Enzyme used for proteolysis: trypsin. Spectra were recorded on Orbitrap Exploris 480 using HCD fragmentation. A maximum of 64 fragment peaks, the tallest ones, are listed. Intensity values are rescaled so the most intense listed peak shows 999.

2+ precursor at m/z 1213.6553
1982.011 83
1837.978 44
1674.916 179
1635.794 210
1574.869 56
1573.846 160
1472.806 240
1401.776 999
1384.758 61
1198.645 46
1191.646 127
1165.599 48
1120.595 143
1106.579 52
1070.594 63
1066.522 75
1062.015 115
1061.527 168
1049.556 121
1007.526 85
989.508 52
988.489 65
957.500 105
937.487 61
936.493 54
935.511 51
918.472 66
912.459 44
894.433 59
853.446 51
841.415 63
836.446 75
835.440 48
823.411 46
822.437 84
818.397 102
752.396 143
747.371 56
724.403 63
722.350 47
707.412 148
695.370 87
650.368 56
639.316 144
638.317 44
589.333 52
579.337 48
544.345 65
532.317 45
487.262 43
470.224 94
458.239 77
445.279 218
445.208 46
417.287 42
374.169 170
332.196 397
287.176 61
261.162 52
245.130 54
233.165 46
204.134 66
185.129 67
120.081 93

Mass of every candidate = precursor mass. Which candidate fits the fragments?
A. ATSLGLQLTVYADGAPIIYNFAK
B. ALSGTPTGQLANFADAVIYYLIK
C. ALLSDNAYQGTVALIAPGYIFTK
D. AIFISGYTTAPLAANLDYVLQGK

Option D, AIFISGYTTAPLAANLDYVLQGK. How many b and y ions match? 0 for A, 2 for B, 1 for C and 21 for D.

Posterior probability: 0.99
Peak annotations:
- 204.134: y2
- 544.345: y5
- 707.412: y6
- 822.437: y7
- 935.511: y8
- 1049.556: y9
- 1120.595: y10
- 1191.646: y11
- 1401.776: y13
- 1472.806: y14
- 1573.846: y15
- 1674.916: y16
- 1837.978: y17
- 185.129: b2
- 332.196: b3
- 445.279: b4
- 532.317: b5
- 589.333: b6
- 752.396: b7
- 853.446: b8
- 1982.011: b19
- 1384.758: y13-NH3
- 835.440: b8-H2O
- 936.493: b9-H2O
- 1007.526: b10-H2O
- 417.287: a4
- 724.403: a7
- 120.081: immonium F